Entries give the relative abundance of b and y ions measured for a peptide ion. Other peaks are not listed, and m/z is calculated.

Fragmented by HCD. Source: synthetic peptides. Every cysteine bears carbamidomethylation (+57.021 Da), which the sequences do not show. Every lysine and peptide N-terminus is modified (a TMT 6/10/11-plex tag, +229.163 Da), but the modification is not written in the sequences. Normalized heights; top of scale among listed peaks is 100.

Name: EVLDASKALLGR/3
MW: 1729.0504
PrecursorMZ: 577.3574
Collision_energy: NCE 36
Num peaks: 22
175.119 16 y1
232.140 4 y2
345.224 3 y3
359.213 15 b1
443.805 2 y6++
458.281 14 b2
487.321 3 y7++
522.840 100 y8++
529.346 5 y5
580.353 8 y9++
601.363 18 b7++
636.882 47 b8++
686.392 64 b4
693.424 29 b9++
749.966 15 b10++
757.429 6 b5
778.477 23 b11++
844.461 2 b6
973.636 1 y7
1044.673 3 y8
1159.700 3 y9
1272.756 2 b8

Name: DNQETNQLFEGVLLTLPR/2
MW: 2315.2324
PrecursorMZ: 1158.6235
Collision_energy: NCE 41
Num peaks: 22
175.119 38 y1
272.172 77 y2
345.197 100 b1
385.256 26 y3
459.240 61 b2
486.303 21 y4
587.299 71 b3
599.388 18 y5
712.472 13 y6
716.341 75 b4
817.389 39 b5
868.561 56 y8
931.432 42 b6
997.604 15 y9
1059.490 53 b7
1144.672 20 y10
1172.574 25 b8
1257.757 8 y11
1319.643 5 b9
1385.815 6 y12
1499.858 7 y13
1600.906 6 y14

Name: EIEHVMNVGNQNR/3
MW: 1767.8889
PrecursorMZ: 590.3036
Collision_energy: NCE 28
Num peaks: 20
175.119 4 y1
359.213 2 b1
369.703 100 b4++
419.237 46 b5++
472.297 3 b2
484.757 14 b6++
516.256 2 y9++
531.263 3 y4
541.779 32 b7++
584.786 3 y10++
588.285 36 y5
591.313 18 b8++
601.339 34 b3
619.824 2 b9++
687.353 12 y6
738.398 25 b4
801.396 28 y7
837.467 4 b5
932.437 35 y8
1031.505 6 y9

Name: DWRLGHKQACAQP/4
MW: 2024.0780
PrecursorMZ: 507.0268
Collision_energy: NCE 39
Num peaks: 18
116.071 100 y1
332.186 7 b6+++
344.192 9 b3++
345.197 79 b1
429.245 5 b5++
446.910 6 y10+++
451.271 33 b7+++
493.958 26 b8+++
497.775 5 b6++
517.637 29 b9+++
570.980 46 b10+++
594.659 16 b11+++
637.346 13 b12+++
676.404 2 b7++
740.433 2 b8++
775.951 2 b9++
855.967 1 b10++
891.485 1 b11++

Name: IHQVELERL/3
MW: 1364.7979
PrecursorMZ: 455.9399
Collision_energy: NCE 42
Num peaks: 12
132.102 2 y1
240.660 16 b2++
288.203 12 y2
304.690 17 b3++
343.254 100 b1
417.246 25 y3
480.313 64 b2
530.330 16 y4
608.372 6 b3
659.372 23 y5
758.441 10 y6
886.499 3 y7

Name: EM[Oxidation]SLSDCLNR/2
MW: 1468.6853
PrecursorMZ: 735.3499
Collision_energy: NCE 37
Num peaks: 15
175.119 57 y1
289.162 6 y2
359.213 46 b1
402.246 7 y3
506.248 4 b2
562.277 100 y4
593.280 6 b3
677.304 8 y5
706.364 7 b4
764.336 12 y6
793.396 3 b5
877.420 24 y7
908.423 10 b6
964.452 23 y8
1068.454 7 b7

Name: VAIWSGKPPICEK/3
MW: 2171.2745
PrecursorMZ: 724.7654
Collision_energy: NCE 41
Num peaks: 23
329.239 58 b1
333.178 1 y3++
376.276 43 y1
400.276 100 b2
438.247 6 y5++
486.773 23 y6++
505.318 15 y2
513.360 62 b3
600.879 27 b7++
649.405 2 b8++
665.349 40 y3
693.913 4 y8++
699.439 14 b4
737.429 5 y9++
754.474 3 b10++
778.433 8 y4
786.471 9 b5
830.468 7 y10++
843.493 6 b6
875.486 27 y5
922.529 5 y12++
972.539 74 y6
1200.750 3 b7

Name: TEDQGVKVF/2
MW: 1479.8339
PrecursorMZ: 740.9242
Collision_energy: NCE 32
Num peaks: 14
331.218 15 b1
460.260 21 b2
575.287 100 b3
608.851 85 b7++
622.413 31 y3
658.385 65 b8++
703.346 17 b4
721.481 6 y4
760.367 18 b5
778.502 21 y5
859.436 29 b6
906.561 51 y6
1021.588 14 y7
1150.631 12 y8

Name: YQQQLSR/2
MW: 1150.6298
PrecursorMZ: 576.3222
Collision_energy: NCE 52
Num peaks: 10
175.119 87 y1
262.151 22 y2
375.235 10 y3
393.234 100 b1
503.294 9 y4
521.292 88 b2
631.352 8 y5
649.351 41 b3
759.411 6 y6
777.409 11 b4

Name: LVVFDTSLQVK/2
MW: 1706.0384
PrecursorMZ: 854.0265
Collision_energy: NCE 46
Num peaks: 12
343.254 100 b1
376.276 30 y1
442.323 67 b2
475.344 16 y2
541.391 29 b3
603.403 8 y3
688.460 6 b4
716.487 3 y4
803.486 22 b5
904.534 6 b6
991.566 5 b7
1019.593 1 y7